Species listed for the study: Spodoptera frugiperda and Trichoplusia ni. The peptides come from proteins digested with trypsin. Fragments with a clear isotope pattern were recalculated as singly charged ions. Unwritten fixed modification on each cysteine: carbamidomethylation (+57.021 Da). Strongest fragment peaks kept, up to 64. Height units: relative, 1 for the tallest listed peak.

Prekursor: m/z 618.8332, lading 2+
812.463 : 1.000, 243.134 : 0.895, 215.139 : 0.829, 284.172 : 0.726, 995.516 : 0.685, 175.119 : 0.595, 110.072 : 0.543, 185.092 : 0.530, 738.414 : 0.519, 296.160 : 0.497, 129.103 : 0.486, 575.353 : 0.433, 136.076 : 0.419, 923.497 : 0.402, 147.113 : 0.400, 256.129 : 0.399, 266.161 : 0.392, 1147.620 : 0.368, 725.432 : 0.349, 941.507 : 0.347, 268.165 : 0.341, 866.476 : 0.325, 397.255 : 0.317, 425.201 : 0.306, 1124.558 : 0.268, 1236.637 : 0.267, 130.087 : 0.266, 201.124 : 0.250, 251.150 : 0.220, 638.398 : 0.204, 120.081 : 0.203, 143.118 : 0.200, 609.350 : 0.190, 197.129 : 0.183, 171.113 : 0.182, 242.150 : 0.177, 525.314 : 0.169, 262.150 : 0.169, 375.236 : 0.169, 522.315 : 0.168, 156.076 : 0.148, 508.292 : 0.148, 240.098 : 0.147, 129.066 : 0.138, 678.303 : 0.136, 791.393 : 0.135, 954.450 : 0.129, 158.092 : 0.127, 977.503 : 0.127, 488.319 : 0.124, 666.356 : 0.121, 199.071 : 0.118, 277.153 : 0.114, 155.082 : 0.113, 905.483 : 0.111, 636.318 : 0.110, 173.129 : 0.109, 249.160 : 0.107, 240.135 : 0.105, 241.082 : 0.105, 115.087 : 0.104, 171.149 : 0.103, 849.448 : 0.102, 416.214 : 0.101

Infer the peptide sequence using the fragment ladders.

The precursor sits at m/z 618.8332 with charge 2+, so the neutral mass is 1235.652 Da.

With water plus a proton (19.018) as the starting point, the y ladder from the C-terminus reads:
y1 147.113: +128.095 = K
y2 284.172: +137.059 = H
y3 397.255: +113.083 = L/I
y4 525.314: +128.059 = Q
y5 638.398: +113.084 = L/I
y6 725.432: +87.034 = S
y7 812.463: +87.031 = S
y8 941.507: +129.044 = E
Taking the last y ion from MH+ leaves 295.15 = a gap, left open

b ions in order from the N-terminus, measured from a proton (1.007):
b(n) 296.160: +295.153 = a gap, left open
b(n) 425.201: +129.041 = E

These singly charged ions give only part of the sequence: <gap 295.153>ESSLQLHK. Mass does not tell L from I, so L stands for either.

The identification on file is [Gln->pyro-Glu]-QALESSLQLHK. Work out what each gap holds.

[Gln->pyro-Glu]-QAL accounts for the 295.153 gap (calc. 295.153).
Whole peptide: calculated 1235.651 Da, measured 1235.652.

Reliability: high, 99%
Assignments:
y7	812.463
y2	284.172
Imm-H	110.072
b3	296.160
y1-18	129.103
y8-18	923.497
y1	147.113
y2-18	266.161
y6	725.432
y8	941.507
a3	268.165
y3	397.255
b4	425.201
y1-17	130.087
y5	638.398
y4	525.314
y4-17	508.292
a2	155.082
internal-SSLQ	416.214